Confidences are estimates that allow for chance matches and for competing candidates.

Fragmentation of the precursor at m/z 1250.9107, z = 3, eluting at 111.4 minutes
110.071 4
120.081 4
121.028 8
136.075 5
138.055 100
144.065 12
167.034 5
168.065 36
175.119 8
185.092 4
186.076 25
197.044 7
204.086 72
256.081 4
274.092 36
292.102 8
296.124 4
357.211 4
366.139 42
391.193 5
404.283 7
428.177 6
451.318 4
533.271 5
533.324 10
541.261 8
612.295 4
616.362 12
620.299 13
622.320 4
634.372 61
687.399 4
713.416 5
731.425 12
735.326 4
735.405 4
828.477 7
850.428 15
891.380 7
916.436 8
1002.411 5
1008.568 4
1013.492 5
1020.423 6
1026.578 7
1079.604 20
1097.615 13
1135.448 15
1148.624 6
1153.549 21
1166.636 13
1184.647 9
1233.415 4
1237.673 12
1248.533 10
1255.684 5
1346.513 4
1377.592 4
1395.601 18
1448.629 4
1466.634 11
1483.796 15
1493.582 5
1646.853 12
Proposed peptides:
* [TMTpro]-VETPPPTASALDYPSENLAFIDES[Phospho]SDTQSER [toss-up, 55%]
* [TMTpro]-VETPPPTASALDYPSENLAFIDESS[Phospho]DTQSER [toss-up, 40%]
Too few site-determining ions to place the modification firmly.
Labelled peaks (best match):
  175.119 y1
  391.193 y3
  620.299 y5
  735.326 y6
  1233.415 y10
  1346.513 y11
  1493.582 y12
  1248.533 y21^2+
  404.283 b1
  533.324 b2
  634.372 b3
  731.425 b4
  828.477 b5
  1026.578 b7
  1097.615 b8
  1184.647 b9
  1255.684 b10
  1483.796 b12
  1646.853 b13
  891.380 y8-98
  1020.423 y9-98
  1135.448 y10-98
  1395.601 y12-98
  1466.634 y13-98
  616.362 b3-18
  713.416 b4-18
  1008.568 b7-18
  1079.604 b8-18
  1166.636 b9-18
  1237.673 b10-18
  185.092 internal-PS
  428.177 internal-PSEN
  541.261 internal-PSENL
  612.295 internal-PSENLA
  120.081 Imm-F
  136.075 Imm-Y

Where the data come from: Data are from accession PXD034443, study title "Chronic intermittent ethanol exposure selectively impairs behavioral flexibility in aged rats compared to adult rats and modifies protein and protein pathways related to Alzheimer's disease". Source species: Rattus norvegicus. Sample conditions: material: hippocampus; time: young adult (8 weeks old at start); extract: phosphopeptide enrichment; tmt mix: ethanol gavage and water gavage rats; fraction: 10. Proteins were subjected to digestion with trypsin. The mass spectrometer was Q Exactive HF.